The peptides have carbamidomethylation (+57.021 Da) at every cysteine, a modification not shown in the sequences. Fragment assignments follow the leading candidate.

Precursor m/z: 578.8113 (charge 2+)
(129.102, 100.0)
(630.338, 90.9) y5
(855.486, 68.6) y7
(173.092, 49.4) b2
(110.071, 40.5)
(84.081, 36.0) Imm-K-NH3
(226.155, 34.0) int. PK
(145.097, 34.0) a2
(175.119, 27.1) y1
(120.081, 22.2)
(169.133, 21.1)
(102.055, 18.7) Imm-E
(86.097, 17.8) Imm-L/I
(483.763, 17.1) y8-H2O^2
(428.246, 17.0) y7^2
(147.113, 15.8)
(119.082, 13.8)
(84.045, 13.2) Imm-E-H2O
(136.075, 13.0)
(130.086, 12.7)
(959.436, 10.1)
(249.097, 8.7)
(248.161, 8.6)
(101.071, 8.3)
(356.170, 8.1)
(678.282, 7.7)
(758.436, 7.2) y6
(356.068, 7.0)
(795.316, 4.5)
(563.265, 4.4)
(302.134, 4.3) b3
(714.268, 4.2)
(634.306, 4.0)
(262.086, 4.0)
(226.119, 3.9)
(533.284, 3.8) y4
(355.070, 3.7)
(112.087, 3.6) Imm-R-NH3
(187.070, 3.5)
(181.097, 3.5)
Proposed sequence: TAEPKPLNMR (prob. 0.99)
Modifications: none
Formula: C49H85N15O15S
Explained intensity: 57%
Backbone bonds with an ion: 6 of 9
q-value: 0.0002
Organism: Dreissena polymorpha
Residues whose order the peaks leave open: T1-A2, L7-M9

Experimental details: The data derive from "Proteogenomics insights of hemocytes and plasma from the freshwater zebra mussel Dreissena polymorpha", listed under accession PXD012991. organism=Dreissena polymorpha. The digestion used trypsin. Spectrometer: Q Exactive.